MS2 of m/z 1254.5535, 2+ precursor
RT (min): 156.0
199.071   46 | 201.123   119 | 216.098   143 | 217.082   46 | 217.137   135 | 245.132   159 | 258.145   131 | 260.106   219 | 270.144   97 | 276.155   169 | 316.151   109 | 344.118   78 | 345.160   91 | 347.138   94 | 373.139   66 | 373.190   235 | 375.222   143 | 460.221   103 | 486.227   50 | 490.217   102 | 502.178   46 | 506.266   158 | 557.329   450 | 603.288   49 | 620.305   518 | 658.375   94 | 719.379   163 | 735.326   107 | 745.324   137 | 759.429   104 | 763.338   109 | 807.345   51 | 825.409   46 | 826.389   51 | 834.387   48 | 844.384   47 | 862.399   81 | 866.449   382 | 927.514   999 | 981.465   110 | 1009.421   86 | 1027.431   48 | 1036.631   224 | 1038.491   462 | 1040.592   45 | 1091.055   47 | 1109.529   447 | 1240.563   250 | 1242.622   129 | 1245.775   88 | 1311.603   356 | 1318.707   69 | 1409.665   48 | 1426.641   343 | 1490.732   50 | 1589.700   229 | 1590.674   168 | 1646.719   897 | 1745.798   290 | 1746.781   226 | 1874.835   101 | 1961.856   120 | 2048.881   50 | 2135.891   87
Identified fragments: 276.16 [y(2) +EK], 375.22 [y(3) +V], 506.27 [y(4) +M], 620.31 [y(5) +N], 719.38 [y(6) +V], 866.45 [y(7) +F], 981.47 [y(8) +D], 1038.49 [y(9) +G], 1109.53 [y(10) +A], 1240.56 [y(11) +M], 1311.60 [y(12) +A], 1426.64 [y(13) +D], 1589.70 [y(14) +Y], 1646.72 [y(15) +G], 1745.80 [y(16) +V], 1874.84 [y(17) +E], 1961.86 [y(18) +S], 2048.88 [y(19) +S], 2135.89 [y(20) +S], 245.13 [b(2) +IM], 373.19 [b(3) +Q], 460.22 [b(4) +S], 763.34 [b(7) +SSE], 862.40 [b(8) +V], 258.15 [y(2)-H2O], 603.29 [y(5)-NH3], 745.32 [b(7)-H2O], 844.38 [b(8)-H2O], 217.14 [a(2)], 199.07 [internal-SE-H2O], 216.10 [internal-QS], 217.08 [internal-SE], 260.11 [internal-MQ], 316.15 [internal-SEV], 345.16 [internal-VNM], 347.14 [internal-MQS]
Best hit: IMQSSSEVGYDAMAGDFVNMVEK
P(correct): 0.99
Modified residues: none; Error: -3.7 ppm; Intensity explained: 66%; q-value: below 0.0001; Measured neutral mass: 2507.092 Da

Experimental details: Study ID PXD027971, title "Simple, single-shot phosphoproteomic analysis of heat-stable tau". Organisms in this study: Macaca mulatta and Rattus norvegicus. Sample conditions: material: dorsolateral prefrontal cortex; time: 25.3 years of age; age group: aged; extract: heat-stable fraction, total lysate (unenriched). Digestion protease: trypsin. Mass spectrometer: Q Exactive.